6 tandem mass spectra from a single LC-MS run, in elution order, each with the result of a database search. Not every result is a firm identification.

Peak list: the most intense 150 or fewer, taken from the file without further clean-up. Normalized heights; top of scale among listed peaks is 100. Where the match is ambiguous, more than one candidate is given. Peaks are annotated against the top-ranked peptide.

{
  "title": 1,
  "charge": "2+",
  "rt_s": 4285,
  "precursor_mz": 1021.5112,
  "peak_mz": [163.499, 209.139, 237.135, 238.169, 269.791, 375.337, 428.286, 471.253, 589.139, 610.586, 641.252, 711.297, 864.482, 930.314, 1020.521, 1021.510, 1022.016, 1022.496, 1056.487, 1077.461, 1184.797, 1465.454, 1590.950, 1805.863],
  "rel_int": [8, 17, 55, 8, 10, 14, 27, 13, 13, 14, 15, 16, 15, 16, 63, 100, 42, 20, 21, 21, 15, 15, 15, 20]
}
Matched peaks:
428.286 → y4
1805.863 → y17
237.135 → b2 +HV
209.139 → a2
1021.510 → prec(2+)
1022.016 → prec(2+) isotope
Likeliest peptide: HVVVSNASC(cam)TTNC(cam)LAPLAK [tentative, 60%] / none of these [tentative, 40%]

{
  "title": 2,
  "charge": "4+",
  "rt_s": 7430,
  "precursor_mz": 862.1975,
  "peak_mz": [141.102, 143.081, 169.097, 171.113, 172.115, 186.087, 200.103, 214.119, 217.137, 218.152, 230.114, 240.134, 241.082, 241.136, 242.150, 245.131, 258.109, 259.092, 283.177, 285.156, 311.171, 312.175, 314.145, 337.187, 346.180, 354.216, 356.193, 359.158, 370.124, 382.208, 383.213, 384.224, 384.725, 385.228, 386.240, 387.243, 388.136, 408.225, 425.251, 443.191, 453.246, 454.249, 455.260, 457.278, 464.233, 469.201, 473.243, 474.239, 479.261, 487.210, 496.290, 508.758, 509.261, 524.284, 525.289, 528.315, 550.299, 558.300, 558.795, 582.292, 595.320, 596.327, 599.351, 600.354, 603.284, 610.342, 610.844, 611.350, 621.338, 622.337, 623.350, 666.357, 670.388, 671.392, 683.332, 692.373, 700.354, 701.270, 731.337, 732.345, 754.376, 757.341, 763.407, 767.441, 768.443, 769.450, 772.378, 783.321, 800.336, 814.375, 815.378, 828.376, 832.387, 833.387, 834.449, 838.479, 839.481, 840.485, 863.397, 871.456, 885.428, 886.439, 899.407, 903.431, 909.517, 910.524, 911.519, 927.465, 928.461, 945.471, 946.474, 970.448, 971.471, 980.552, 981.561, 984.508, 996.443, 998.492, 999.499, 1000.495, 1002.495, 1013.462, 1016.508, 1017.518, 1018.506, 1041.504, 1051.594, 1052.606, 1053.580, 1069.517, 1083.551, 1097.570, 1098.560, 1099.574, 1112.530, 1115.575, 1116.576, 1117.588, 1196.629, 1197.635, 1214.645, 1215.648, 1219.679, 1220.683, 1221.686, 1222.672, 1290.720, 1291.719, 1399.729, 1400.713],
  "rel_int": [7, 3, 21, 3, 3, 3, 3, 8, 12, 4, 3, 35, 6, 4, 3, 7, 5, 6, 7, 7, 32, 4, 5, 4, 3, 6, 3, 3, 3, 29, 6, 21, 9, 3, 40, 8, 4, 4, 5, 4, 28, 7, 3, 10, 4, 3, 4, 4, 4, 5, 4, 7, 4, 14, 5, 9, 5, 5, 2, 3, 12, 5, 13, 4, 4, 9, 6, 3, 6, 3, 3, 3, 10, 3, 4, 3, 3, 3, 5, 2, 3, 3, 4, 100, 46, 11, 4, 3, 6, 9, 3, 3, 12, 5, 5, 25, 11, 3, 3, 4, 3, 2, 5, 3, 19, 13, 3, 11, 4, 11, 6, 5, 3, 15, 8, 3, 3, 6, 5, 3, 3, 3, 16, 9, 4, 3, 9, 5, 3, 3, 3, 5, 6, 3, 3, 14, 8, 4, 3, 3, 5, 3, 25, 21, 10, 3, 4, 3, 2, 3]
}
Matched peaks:
218.152 → y2 +AK
386.240 → y4 +PA
457.278 → y5 +A
528.315 → y6 +A
599.351 → y7 +A
670.388 → y8 +A
767.441 → y9 +P
384.224 → y9(2+)
838.479 → y10 +A
909.517 → y11 +A
455.260 → y11(2+)
980.552 → y12 +A
1051.594 → y13 +A
1219.679 → y15 +PA
610.342 → y15(2+)
1290.720 → y16 +A
245.131 → b2 +MI
346.180 → b3 +T
474.239 → b5 +GA
603.284 → b6 +E
731.337 → b7 +Q
832.387 → b8 +T
945.471 → b9 +I
1016.508 → b10 +A
1115.575 → b11 +V
1214.645 → b12 +V
1399.729 → b14 +NA
814.375 → b8-H2O
927.465 → b9-H2O
998.492 → b10-H2O
1097.570 → b11-H2O
1098.560 → b11-NH3
1196.629 → b12-H2O
217.137 → a2
141.102 → internal AP-CO
143.081 → internal AA
169.097 → internal AP
171.113 → internal AV
186.087 → internal NA
200.103 → internal AQ
214.119 → internal VN
230.114 → internal QT
240.134 → internal AAP
241.082 → internal EE-H2O
242.150 → internal VAA
258.109 → internal EQ
259.092 → internal EE
285.156 → internal VNA
311.171 → internal AAAP
314.145 → internal NAQ
359.158 → internal EQT
370.124 → internal EEE-H2O
382.208 → internal PAAAA
388.136 → internal EEE
443.191 → internal NAQE
453.246 → internal PAAAAA
479.261 → internal PAAAAP
241.136 → internal AAP isotope
312.175 → internal AAAP isotope
383.213 → internal PAAAA isotope
384.725 → y9(2+) isotope
385.228 → y9(2+) 2nd isotope
387.243 → y4 isotope
454.249 → internal PAAAAA isotope
600.354 → y7 isotope
610.844 → y15(2+) isotope
611.350 → y15(2+) 2nd isotope
671.392 → y8 isotope
732.345 → b7 isotope
768.443 → y9 isotope
769.450 → y9 2nd isotope
815.378 → b8-H2O isotope
833.387 → b8 isotope
839.481 → y10 isotope
840.485 → y10 2nd isotope
910.524 → y11 isotope
928.461 → b9-H2O isotope
946.474 → b9 isotope
981.561 → y12 isotope
999.499 → b10-H2O isotope
1000.495 → b10-H2O 2nd isotope
1017.518 → b10 isotope
1052.606 → y13 isotope
1116.576 → b11 isotope
1117.588 → b11 2nd isotope
1197.635 → b12-H2O isotope
1215.648 → b12 isotope
1220.683 → y15 isotope
1221.686 → y15 2nd isotope
1291.719 → y16 isotope
Likeliest peptide: MITGAEQTIAVVNAQEEEVAAAPAAAAAPAAAAPAAK [confident, 99%]
Precursor mass error: +1.5 ppm
Share of listed intensity explained: 79%
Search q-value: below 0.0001
Source protein: Large ribosomal subunit protein bL25 (rplY, Q6MJR4)
Position in protein: 170-206

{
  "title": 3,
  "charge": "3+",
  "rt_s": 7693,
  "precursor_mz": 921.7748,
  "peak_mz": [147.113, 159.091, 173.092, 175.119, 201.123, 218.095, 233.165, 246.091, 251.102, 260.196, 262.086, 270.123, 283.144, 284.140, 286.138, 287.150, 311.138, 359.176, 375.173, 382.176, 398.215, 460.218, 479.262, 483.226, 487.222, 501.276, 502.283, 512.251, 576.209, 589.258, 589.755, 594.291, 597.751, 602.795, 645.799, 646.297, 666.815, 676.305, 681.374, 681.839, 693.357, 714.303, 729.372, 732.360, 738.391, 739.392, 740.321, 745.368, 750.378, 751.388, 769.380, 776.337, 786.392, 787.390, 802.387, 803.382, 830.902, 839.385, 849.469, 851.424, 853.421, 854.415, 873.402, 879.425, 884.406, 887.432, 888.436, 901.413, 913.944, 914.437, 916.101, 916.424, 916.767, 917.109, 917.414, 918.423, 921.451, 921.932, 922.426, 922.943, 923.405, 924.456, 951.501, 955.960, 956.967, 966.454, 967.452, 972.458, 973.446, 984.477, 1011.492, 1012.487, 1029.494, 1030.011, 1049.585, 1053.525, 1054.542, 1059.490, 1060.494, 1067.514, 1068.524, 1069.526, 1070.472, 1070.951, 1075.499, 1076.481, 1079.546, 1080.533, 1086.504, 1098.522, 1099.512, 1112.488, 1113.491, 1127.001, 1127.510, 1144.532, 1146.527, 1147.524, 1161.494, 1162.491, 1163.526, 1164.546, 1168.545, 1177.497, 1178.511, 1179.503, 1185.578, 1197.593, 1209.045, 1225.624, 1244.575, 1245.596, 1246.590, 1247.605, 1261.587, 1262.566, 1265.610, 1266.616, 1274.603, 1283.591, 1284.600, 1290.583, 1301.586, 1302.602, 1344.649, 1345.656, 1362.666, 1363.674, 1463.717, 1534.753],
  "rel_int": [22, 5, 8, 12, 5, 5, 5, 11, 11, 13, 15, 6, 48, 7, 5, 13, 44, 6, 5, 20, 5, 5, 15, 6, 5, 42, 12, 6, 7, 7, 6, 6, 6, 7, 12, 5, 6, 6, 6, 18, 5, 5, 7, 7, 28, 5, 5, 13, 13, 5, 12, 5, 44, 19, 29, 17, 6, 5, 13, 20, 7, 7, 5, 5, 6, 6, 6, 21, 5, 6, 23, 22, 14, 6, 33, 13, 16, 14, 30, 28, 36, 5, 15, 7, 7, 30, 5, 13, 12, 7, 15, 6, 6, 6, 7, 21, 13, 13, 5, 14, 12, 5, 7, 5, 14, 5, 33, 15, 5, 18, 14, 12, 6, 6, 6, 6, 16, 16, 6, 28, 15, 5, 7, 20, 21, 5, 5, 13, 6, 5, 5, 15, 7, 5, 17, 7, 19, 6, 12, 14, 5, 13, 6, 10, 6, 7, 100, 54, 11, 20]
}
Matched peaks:
175.119 → y1 +R
501.276 → y4 +PQT
745.368 → y6 +PM(ox)
802.387 → y7 +G
917.414 → y8 +D
1261.587 → y12
246.091 → b2 +NM
359.176 → b3 +I
460.218 → b4 +T
1177.497 → b12
1290.583 → b13 +I
738.391 → y7-CH4SO
853.421 → y8-CH4SO
924.456 → y9-CH4SO
1011.492 → y10-CH4SO
1098.522 → y11-CH4SO
1197.593 → y12-CH4SO
218.095 → a2
916.101 → prec-NH3(3+)
502.283 → y4 isotope
739.392 → y7-CH4SO isotope
918.423 → y8 isotope
1012.487 → y10-CH4SO isotope
1178.511 → b12 isotope
Likeliest peptide: NMITGAAQM(ox)DGAILVVSSADGPM(ox)PQTR [leaning, 65%] / NM(ox)ITGAAQM(ox)DGAILVVSSADGPMPQTR [doubtful, 20%] / NM(ox)ITGAAQMDGAILVVSSADGPM(ox)PQTR [doubtful, 5%]
The doubt is over which residue is modified.
Source protein: Elongation factor Tu (tuf, Q6MJ00)
Position in protein: 91-117

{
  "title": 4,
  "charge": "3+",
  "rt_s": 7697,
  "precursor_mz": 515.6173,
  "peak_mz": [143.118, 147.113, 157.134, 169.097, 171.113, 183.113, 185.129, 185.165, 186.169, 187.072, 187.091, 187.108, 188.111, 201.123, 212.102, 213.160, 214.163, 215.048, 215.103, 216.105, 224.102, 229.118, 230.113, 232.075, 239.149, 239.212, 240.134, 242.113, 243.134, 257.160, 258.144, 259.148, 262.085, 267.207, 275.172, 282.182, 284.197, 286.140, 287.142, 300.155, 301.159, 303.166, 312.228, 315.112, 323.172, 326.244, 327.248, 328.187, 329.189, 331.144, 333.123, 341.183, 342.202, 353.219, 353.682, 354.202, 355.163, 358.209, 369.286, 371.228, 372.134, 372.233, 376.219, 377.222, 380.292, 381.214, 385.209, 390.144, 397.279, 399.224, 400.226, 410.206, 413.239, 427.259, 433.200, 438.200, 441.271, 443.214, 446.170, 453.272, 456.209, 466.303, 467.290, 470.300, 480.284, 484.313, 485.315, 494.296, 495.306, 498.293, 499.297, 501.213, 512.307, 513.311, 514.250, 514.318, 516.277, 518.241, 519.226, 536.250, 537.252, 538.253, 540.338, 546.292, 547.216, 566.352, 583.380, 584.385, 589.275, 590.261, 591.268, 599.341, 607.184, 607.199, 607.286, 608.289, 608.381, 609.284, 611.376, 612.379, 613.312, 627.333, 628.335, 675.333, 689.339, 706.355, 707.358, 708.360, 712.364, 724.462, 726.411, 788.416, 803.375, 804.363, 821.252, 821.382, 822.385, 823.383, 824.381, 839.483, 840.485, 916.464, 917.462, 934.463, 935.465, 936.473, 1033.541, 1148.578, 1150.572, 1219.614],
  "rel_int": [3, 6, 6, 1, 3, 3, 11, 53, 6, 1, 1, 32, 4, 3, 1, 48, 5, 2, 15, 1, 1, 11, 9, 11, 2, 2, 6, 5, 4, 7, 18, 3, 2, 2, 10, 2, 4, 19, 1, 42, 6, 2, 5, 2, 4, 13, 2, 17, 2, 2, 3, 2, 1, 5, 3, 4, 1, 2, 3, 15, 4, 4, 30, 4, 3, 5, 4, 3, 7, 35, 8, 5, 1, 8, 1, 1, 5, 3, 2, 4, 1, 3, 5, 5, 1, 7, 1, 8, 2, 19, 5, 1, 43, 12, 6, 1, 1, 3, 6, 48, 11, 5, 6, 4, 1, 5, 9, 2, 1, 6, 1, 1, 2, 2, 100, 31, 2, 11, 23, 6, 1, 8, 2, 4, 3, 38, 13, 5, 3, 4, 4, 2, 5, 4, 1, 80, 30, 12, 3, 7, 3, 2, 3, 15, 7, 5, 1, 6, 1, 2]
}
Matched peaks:
147.113 → y1 +K
275.172 → y2 +Q
376.219 → y3 +T
536.250 → y4 +C(cam)
607.286 → y5 +A
706.355 → y6 +V
353.682 → y6(2+)
821.382 → y7 +D
934.463 → y8 +L
1033.541 → y9 +V
213.160 → b2 +LV
326.244 → b3 +L
397.279 → b4 +A
512.307 → b5 +D
611.376 → b6 +V
724.462 → b7 +L
839.483 → b8 +D
257.160 → y2-H2O
258.144 → y2-NH3
358.209 → y3-H2O
518.241 → y4-H2O
519.226 → y4-NH3
589.275 → y5-H2O
590.261 → y5-NH3
803.375 → y7-H2O
804.363 → y7-NH3
916.464 → y8-H2O
494.296 → b5-H2O
185.165 → a2
369.286 → a4
484.313 → a5
583.380 → a6
143.118 → internal VA-CO
157.134 → internal LA-CO
171.113 → internal VA
185.129 → internal LA
187.072 → internal AD
187.108 → internal DV-CO
201.123 → internal LD-CO
212.102 → internal TQ-H2O
215.103 → internal DV
229.118 → internal LD
230.113 → internal TQ
232.075 → internal AC(cam)
262.085 → internal C(cam)T
284.197 → internal VLA
286.140 → internal ADV
300.155 → internal LAD
315.112 → internal AC(cam)T-H2O
328.187 → internal DVL
331.144 → internal VAC(cam)
333.123 → internal AC(cam)T
372.134 → internal C(cam)TQ-H2O
390.144 → internal C(cam)TQ
399.224 → internal VLAD
443.214 → internal DVLD
446.170 → internal DVAC(cam)
186.169 → a2 isotope
188.111 → internal DV-CO isotope
214.163 → b2 isotope
216.105 → internal DV isotope
259.148 → y2-NH3 isotope
287.142 → internal ADV isotope
301.159 → internal LAD isotope
327.248 → b3 isotope
329.189 → internal DVL isotope
377.222 → y3 isotope
400.226 → internal VLAD isotope
485.315 → a5 isotope
513.311 → b5 isotope
514.318 → b5 2nd isotope
537.252 → y4 isotope
538.253 → y4 2nd isotope
584.385 → a6 isotope
591.268 → y5-NH3 isotope
608.289 → y5 isotope
612.379 → b6 isotope
707.358 → y6 isotope
708.360 → y6 2nd isotope
822.385 → y7 isotope
823.383 → y7 2nd isotope
824.381 → y7 3rd isotope
840.485 → b8 isotope
935.465 → y8 isotope
936.473 → y8 2nd isotope
Likeliest peptide: LVLADVLDVAC(cam)TQK [confident, 99%]
Precursor mass error: +1.4 ppm
Share of listed intensity explained: 81%
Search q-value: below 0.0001

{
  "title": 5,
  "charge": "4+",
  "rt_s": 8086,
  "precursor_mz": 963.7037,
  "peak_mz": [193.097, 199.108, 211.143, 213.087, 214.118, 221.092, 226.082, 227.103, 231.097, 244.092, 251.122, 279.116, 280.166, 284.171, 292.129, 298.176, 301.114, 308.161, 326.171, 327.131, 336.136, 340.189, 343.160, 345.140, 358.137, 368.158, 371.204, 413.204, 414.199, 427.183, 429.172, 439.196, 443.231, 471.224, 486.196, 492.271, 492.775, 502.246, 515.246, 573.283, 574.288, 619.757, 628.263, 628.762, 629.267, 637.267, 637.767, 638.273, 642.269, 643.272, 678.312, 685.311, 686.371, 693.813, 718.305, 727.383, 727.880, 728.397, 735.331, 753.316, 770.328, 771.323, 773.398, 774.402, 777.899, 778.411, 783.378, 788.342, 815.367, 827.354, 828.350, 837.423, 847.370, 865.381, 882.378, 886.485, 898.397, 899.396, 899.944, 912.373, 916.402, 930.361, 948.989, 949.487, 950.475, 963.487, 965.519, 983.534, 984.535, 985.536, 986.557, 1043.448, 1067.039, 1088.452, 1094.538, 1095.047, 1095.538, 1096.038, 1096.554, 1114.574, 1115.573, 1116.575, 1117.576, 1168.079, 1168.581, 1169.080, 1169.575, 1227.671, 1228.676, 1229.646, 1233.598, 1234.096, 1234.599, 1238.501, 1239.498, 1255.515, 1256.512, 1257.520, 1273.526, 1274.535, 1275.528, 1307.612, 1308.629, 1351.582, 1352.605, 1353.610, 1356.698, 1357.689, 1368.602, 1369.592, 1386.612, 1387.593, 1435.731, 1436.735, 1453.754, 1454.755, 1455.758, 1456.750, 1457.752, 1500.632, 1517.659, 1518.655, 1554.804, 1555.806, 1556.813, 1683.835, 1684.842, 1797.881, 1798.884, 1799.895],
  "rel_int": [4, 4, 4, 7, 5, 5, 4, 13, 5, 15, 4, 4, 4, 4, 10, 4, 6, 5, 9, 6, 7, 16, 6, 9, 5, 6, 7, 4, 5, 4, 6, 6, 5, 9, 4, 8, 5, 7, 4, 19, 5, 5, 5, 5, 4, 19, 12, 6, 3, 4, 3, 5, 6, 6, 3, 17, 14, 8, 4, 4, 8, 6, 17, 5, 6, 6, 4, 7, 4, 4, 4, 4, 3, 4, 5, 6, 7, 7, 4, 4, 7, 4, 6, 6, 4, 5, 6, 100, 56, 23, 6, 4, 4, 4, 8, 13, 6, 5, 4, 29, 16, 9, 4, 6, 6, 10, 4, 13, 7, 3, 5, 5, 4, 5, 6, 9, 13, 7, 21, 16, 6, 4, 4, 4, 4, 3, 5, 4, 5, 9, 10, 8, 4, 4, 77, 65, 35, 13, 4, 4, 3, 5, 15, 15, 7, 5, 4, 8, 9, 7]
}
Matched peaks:
284.171 → y2 +HK
371.204 → y3 +S
502.246 → y4 +M
573.283 → y5 +A
686.371 → y6 +I
773.398 → y7 +S
886.485 → y8 +L
983.534 → y9 +P
492.271 → y9(2+)
1114.574 → y10 +M
1227.671 → y11 +L
1356.698 → y12 +E
1453.754 → y13 +P
727.383 → y13(2+)
1554.804 → y14 +T
777.899 → y14(2+)
1683.835 → y15 +E
1797.881 → y16 +N
948.989 → y17(2+) +V
1094.538 → y20(2+) +GYA
1168.079 → y21(2+) +F
1233.598 → y22(2+) +M
231.097 → b2 +ET
788.342 → b7
916.402 → b9 +GA
1088.452 → b11 +GD
1273.526 → b13 +QG
1386.612 → b14 +L
1517.659 → b15 +M
965.519 → y9-H2O
1435.731 → y13-H2O
213.087 → b2-H2O
326.171 → b3-H2O
413.204 → b4-H2O
642.269 → b6-H2O
770.328 → b7-H2O
827.354 → b8-H2O
898.397 → b9-H2O
1255.515 → b13-H2O
1256.512 → b13-NH3
1368.602 → b14-H2O
1369.592 → b14-NH3
1500.632 → b15-NH3
193.097 → internal GY-CO
199.108 → internal TP
211.143 → internal PL
214.118 → internal VN
221.092 → internal GY
227.103 → internal PE
244.092 → internal DQ
251.122 → internal MF-CO
279.116 → internal MF
280.166 → internal PLS-H2O
292.129 → internal GYA
298.176 → internal PLS
301.114 → internal GDQ
327.131 → internal NET-H2O
336.136 → internal MFG
340.189 → internal PEL
343.160 → internal VNE
345.140 → internal NET
358.137 → internal DNQ
368.158 → internal FGY
414.199 → internal DQGL
439.196 → internal FGYA
471.224 → internal PELM
492.775 → y9(2+) isotope
574.288 → y5 isotope
727.880 → y13(2+) isotope
774.402 → y7 isotope
828.350 → b8-H2O isotope
899.396 → b9-H2O isotope
949.487 → y17(2+) isotope
984.535 → y9 isotope
985.536 → y9 2nd isotope
1095.047 → y20(2+) isotope
1115.573 → y10 isotope
1116.575 → y10 2nd isotope
1117.576 → y10 3rd isotope
1168.581 → y21(2+) isotope
1169.080 → y21(2+) 2nd isotope
1169.575 → y21(2+) 3rd isotope
1228.676 → y11 isotope
1234.096 → y22(2+) isotope
1234.599 → y22(2+) 2nd isotope
1257.520 → b13-NH3 isotope
1274.535 → b13 isotope
1275.528 → b13 2nd isotope
1436.735 → y13-H2O isotope
1454.755 → y13 isotope
1455.758 → y13 2nd isotope
1456.750 → y13 3rd isotope
1518.655 → b15 isotope
1555.806 → y14 isotope
1556.813 → y14 2nd isotope
1684.842 → y15 isotope
1798.884 → y16 isotope
1799.895 → y16 2nd isotope
Likeliest peptide: ETLSDNQGAGDQGLMFGYAVNETPELMPLSIAMSHK [confident, 99%]
Precursor mass error: +0.1 ppm
Share of listed intensity explained: 81%
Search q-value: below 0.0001
Source protein: S-adenosylmethionine synthase (metK, Q6MPK2)
Position in protein: 109-144

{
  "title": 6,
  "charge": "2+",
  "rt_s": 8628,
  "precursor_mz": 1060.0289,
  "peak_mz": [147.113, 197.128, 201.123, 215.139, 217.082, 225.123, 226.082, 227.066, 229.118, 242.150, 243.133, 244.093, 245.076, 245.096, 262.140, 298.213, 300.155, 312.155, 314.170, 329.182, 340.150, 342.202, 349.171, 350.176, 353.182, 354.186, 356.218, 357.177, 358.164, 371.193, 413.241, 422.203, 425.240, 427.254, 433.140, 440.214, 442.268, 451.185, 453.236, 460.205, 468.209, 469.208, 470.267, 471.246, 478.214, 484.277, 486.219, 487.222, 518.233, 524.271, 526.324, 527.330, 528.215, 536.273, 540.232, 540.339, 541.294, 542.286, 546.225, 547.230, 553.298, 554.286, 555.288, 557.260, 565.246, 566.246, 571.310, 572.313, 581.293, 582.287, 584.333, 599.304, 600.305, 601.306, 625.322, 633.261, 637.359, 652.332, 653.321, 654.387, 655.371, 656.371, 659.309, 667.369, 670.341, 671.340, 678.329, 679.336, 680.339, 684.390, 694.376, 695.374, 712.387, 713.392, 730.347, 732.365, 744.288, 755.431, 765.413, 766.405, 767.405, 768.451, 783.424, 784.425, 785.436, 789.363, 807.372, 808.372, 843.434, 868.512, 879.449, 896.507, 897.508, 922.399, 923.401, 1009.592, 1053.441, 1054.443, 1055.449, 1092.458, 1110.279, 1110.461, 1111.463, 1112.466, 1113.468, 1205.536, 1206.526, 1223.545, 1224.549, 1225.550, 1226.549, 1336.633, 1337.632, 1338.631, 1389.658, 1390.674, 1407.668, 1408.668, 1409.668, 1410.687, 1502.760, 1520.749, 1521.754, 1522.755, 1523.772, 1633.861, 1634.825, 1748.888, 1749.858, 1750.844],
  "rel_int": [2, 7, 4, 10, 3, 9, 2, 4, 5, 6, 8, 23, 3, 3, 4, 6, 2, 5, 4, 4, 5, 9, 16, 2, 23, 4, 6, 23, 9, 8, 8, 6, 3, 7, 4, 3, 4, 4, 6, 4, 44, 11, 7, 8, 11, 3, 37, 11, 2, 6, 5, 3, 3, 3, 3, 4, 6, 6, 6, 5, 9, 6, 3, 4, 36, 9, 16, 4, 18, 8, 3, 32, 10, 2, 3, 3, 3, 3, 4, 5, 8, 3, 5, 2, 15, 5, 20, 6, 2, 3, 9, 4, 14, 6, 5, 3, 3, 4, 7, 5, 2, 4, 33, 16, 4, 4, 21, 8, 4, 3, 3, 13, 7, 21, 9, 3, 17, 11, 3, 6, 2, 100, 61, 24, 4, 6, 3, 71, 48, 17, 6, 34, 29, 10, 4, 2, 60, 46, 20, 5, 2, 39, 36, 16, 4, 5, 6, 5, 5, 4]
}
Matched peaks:
147.113 → y1 +K
262.140 → y2 +D
349.171 → y3 +S
478.214 → y4 +E
565.246 → y5 +S
678.329 → y6 +L
807.372 → y7 +E
922.399 → y8 +D
1053.441 → y9 +M
1110.461 → y10 +G
1223.545 → y11 +L
1336.633 → y12 +I
1407.668 → y13 +A
1520.749 → y14 +I
243.133 → b2 +EL
371.193 → b3 +Q
486.219 → b4 +D
599.304 → b5 +I
712.387 → b6 +I
783.424 → b7 +A
896.507 → b8 +I
1009.592 → b9 +L
460.205 → y4-H2O
789.363 → y7-H2O
1092.458 → y10-H2O
1205.536 → y11-H2O
1389.658 → y13-H2O
225.123 → b2-H2O
353.182 → b3-H2O
468.209 → b4-H2O
581.293 → b5-H2O
694.376 → b6-H2O
765.413 → b7-H2O
215.139 → a2
571.310 → a5
684.390 → a6
755.431 → a7
868.512 → a8
201.123 → internal LS
217.082 → internal SE
227.066 → internal DE-H2O
229.118 → internal DI
242.150 → internal LQ
244.093 → internal QD
245.076 → internal DE
298.213 → internal IIA
342.202 → internal DII
357.177 → internal LQD
413.241 → internal DIIA
433.140 → internal GMDE
245.096 → internal QD isotope
350.176 → y3 isotope
354.186 → b3-H2O isotope
469.208 → b4-H2O isotope
487.222 → b4 isotope
566.246 → y5 isotope
572.313 → a5 isotope
600.305 → b5 isotope
601.306 → b5 2nd isotope
679.336 → y6 isotope
680.339 → y6 2nd isotope
695.374 → b6-H2O isotope
713.392 → b6 isotope
784.425 → b7 isotope
785.436 → b7 2nd isotope
808.372 → y7 isotope
897.508 → b8 isotope
923.401 → y8 isotope
1054.443 → y9 isotope
1055.449 → y9 2nd isotope
1111.463 → y10 isotope
1112.466 → y10 2nd isotope
1113.468 → y10 3rd isotope
1224.549 → y11 isotope
1225.550 → y11 2nd isotope
1226.549 → y11 3rd isotope
1337.632 → y12 isotope
1338.631 → y12 2nd isotope
1408.668 → y13 isotope
1409.668 → y13 2nd isotope
1521.754 → y14 isotope
1522.755 → y14 2nd isotope
Likeliest peptide: ELQDIIAILGMDELSESDK [confident, 99%]
Precursor mass error: +1.4 ppm
Share of listed intensity explained: 81%
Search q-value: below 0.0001
Source protein: ATP synthase subunit beta (atpD, Q6MGM7)
Position in protein: 376-394

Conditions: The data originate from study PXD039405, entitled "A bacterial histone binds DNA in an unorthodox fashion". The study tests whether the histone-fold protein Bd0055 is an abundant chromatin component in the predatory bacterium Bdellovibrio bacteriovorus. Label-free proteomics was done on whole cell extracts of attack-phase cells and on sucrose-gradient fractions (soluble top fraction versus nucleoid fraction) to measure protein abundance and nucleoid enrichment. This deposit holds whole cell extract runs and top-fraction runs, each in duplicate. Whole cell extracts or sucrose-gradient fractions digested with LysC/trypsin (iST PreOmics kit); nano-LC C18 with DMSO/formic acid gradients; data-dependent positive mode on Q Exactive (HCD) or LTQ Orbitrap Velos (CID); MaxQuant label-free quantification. Conditions of this sample: organism: Bdellovibrio bacteriovorus; material: cells; extract: whole cell extract; method: Q Exactive, HCD, 120 min gradient. The protease here was trypsin. The peptide ions were fragmented by HCD.